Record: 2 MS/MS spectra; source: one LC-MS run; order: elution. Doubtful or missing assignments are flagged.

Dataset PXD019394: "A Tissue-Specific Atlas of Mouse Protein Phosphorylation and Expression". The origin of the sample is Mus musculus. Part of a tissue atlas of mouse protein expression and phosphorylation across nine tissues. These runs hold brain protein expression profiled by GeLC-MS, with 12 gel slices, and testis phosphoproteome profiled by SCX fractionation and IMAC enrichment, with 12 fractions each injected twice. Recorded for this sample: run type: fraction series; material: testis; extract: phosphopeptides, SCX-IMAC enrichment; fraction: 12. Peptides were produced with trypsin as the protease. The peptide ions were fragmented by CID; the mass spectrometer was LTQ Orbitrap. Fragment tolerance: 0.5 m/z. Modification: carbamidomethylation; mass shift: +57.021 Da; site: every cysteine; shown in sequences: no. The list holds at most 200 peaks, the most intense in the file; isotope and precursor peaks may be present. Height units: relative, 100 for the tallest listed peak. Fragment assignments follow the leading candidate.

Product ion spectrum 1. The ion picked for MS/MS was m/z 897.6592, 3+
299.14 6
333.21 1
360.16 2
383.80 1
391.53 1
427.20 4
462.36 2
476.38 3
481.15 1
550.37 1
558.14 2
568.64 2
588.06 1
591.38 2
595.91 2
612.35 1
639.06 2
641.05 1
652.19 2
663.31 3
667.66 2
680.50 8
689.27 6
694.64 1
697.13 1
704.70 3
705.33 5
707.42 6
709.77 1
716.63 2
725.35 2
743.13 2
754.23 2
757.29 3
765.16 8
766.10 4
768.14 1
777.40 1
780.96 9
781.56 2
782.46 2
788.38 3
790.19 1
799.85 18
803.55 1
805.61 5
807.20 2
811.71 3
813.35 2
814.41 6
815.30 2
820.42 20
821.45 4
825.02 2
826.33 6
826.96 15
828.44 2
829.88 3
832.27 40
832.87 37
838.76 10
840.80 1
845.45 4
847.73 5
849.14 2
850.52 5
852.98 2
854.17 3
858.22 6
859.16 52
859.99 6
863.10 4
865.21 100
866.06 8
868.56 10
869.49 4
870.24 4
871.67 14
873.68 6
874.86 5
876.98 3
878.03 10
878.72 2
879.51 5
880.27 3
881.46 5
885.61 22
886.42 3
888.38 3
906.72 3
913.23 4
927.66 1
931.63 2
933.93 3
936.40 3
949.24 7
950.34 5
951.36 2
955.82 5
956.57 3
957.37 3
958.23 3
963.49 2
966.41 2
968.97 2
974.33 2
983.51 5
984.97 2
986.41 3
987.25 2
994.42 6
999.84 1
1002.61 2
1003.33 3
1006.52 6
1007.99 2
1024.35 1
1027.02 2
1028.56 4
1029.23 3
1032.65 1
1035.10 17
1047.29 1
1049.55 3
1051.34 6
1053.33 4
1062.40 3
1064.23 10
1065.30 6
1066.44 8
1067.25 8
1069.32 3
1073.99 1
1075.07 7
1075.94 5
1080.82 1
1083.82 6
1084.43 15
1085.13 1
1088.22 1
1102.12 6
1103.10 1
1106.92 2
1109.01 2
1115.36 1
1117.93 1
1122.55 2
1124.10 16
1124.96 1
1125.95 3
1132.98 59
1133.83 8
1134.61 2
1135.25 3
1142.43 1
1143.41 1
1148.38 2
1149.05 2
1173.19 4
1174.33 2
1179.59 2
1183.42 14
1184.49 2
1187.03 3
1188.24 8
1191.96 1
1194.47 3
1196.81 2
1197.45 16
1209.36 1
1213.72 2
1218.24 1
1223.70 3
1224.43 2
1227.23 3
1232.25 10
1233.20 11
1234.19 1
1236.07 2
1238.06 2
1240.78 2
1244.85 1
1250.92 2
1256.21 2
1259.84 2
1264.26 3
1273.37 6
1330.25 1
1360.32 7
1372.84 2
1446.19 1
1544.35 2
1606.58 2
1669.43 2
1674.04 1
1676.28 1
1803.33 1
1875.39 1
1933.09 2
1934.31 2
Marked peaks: y6 = 705.33, y7 +D = 820.42, y15++ = 955.82, y16++ +T = 1006.52, y18++ +GV = 1084.43, y19++ +P = 1132.98, y21++ +AK = 1232.25, b3 +NLA = 299.14, b7 = 680.50, b8 +T = 781.56, b9 +S = 868.56, b10 +T[+79.9663] = 1049.55, b14++ = 814.41, b15++ +D = 871.67, b16++ +E = 936.40, y12-H3PO4++ = 689.27, y19-H2O++ = 1124.10, y21-H3PO4++ = 1183.42, b9-H2O = 850.52, b10-H3PO4++ = 476.38, b19-H3PO4++ = 1066.44, precursor-H3PO4+++ = 865.21, y7 M+1 = 821.45, b9 M+1 = 869.49
Assignment: NLAKPGVTST[+79.9663]S[+79.9663]DS[+79.9663]EDEDDQEGEK [0.60] or NLAKPGVTS[+79.9663]TS[+79.9663]DS[+79.9663]EDEDDQEGEK [0.30]
Same sequence; the site is what is uncertain.
Protein match: PC4 and SFRS1-interacting protein (Psip1, Q99JF8); Residues: 262-284; Neutral mass: 2689.956 Da

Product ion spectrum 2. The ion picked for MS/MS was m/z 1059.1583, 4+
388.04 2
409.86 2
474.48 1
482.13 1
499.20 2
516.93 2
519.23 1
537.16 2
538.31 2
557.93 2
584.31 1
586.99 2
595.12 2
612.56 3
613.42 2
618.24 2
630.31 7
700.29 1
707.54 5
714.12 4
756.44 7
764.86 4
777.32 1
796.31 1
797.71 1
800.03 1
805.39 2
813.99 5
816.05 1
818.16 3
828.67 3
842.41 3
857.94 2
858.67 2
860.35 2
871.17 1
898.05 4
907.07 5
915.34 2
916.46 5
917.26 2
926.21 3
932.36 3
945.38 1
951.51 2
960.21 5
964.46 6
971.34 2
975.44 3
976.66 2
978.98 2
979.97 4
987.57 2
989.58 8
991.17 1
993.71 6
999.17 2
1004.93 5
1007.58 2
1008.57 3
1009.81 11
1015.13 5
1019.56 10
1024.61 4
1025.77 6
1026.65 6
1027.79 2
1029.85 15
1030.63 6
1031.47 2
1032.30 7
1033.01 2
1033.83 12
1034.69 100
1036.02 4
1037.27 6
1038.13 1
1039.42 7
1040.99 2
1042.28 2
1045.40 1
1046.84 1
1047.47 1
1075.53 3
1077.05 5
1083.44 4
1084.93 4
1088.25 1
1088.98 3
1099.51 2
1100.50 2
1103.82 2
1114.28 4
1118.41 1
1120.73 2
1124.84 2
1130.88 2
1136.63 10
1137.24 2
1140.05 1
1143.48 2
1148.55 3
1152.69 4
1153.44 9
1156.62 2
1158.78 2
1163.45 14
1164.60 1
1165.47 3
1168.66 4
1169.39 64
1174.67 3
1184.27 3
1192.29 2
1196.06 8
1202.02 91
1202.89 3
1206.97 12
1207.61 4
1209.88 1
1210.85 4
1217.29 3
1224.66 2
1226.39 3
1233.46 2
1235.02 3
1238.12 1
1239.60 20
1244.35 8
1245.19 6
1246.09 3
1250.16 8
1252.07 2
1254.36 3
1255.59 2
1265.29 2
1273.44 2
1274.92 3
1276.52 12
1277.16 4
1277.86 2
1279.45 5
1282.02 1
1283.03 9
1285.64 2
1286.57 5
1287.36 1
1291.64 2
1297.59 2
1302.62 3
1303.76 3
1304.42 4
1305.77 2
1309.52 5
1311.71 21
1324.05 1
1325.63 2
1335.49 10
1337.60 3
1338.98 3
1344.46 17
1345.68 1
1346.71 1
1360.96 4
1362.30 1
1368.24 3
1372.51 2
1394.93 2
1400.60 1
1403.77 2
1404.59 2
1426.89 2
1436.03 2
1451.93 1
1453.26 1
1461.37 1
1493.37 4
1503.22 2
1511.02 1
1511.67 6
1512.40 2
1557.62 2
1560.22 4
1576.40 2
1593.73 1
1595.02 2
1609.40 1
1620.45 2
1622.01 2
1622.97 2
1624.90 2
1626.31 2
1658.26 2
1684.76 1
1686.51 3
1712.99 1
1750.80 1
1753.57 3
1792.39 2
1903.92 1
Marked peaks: y5 = 618.24, y11 = 1344.46, y21++ = 1274.92, y31+++ = 1239.60, b6 = 630.31, b19++ = 1088.98, b20++ +E = 1153.44, b27++ = 1560.22, y29-H2O+++ = 1163.45, y31-H3PO4+++ = 1206.97, y32-H2O+++ = 1276.52, y34-H3PO4+++ = 1311.71, y35-H3PO4+++ = 1335.49, b5-H2O = 499.20, y29+++ or y30-H3PO4+++ = 1169.39, precursor-H3PO4++++ = 1034.69
Assignment: MAGQEIPEEGREVEEFSEEEDADDS[+79.9663]DDS[+79.9663]EAEKQSQK via the M+1 peak [0.50] or MAGQEIPEEGREVEEFSEEEDADDS[+79.9663]DDSEAEKQS[+79.9663]QK via the M+1 peak [0.25] or MAGQEIPEEGREVEEFSEEEDADDSDDS[+79.9663]EAEKQS[+79.9663]QK via the M+1 peak [0.20]
Same sequence; the site is what is uncertain.
Protein match: WW domain-binding protein 11 (Wbp11, Q923D5); Residues: 337-372; Neutral mass: 4232.604 Da (M+1 peak)